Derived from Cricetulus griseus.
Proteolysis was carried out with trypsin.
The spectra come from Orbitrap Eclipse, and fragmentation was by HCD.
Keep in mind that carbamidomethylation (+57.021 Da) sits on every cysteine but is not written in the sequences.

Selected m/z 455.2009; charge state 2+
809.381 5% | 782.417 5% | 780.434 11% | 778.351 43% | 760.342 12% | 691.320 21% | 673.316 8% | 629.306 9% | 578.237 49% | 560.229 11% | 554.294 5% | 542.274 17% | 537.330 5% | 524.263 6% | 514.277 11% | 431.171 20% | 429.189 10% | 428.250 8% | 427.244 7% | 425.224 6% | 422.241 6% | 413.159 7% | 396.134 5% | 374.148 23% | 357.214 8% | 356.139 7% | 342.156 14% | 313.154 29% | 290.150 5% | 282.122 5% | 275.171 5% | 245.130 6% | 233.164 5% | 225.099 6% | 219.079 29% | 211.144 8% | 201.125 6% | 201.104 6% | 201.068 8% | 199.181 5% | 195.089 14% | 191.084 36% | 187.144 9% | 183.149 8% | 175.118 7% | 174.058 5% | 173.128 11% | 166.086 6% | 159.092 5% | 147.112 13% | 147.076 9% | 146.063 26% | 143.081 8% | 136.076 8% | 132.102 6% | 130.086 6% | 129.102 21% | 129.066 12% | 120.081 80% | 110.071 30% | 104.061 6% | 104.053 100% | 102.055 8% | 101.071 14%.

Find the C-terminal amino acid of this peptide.
The residue is methionine (M).

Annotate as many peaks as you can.
  104.05 imm(M)
  110.07 imm(H)
  120.08 imm(F)
  173.13 internal SI-CO
  191.08 a(2)
  195.09 internal GH
  201.07 b(2)-H2O
  201.13 internal SI
  219.08 b(2)
  225.10 internal HS
  342.16 internal FGH
  356.14 y(3)-H2O
  374.15 y(3)
  413.16 y(4)-H2O
  429.19 internal FGHS
  431.17 y(4)
  560.23 y(5)-H2O
  578.24 y(5)
  673.32 b(6)
  691.32 y(6)
  760.34 b(7)
  778.35 y(7)

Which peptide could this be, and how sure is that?
MSIFGHSM
Probability: 0.99

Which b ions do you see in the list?
b2, b6 and b7.

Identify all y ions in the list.
y3, y4, y5, y6 and y7.